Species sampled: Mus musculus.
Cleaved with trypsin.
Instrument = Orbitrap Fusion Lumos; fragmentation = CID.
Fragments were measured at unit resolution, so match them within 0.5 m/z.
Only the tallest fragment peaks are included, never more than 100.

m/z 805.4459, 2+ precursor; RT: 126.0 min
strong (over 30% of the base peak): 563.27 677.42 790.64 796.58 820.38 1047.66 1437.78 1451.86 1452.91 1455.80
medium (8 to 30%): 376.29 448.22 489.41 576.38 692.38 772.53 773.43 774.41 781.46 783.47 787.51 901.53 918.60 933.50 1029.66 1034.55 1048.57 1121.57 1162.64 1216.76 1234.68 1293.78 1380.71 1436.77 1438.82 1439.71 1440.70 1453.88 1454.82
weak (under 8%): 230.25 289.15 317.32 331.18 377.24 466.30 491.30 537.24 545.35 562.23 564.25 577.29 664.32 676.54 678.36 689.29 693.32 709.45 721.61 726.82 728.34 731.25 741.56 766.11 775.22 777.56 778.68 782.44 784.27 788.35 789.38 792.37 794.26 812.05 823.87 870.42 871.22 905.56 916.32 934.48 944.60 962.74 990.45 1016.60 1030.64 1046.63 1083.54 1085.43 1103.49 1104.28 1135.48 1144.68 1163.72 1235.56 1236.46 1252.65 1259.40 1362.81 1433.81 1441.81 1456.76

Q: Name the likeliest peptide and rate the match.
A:
1. [TMT6plex]-SMDEQLTSLK[TMT6plex] | 0.99

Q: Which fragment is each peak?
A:
376.29,y1 +K[TMT6plex]
489.41,y2 +L
576.38,y3 +S
677.42,y4 +T
790.64,y5 +L
918.60,y6 +Q
1047.66,y7 +E
1162.64,y8 +D
1293.78,y9 +M
317.32,b1 +[TMT6plex]-S
448.22,b2 +M
563.27,b3 +D
692.38,b4 +E
820.38,b5 +Q
933.50,b6 +L
1034.55,b7 +T
1121.57,b8 +S
1234.68,b9 +L
772.53,y5-H2O
773.43,y5-NH3
901.53,y6-NH3
1029.66,y7-H2O
1144.68,y8-H2O
545.35,b3-H2O
1016.60,b7-H2O
1103.49,b8-H2O
289.15,a1
664.32,a4
792.37,a5
796.58,parent-H2O(2+)
377.24,y1+i
564.25,b3+i
577.29,y3+i
678.36,y4+i
693.32,b4+i
934.48,b6+i
1048.57,y7+i
1163.72,y8+i
1235.56,b9+i

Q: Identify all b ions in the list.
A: b1, b2, b3, b4, b5, b6, b7, b8 and b9.

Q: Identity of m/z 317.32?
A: That's b1 at m/z 317.32, in other words the first residue (S), charge 1+.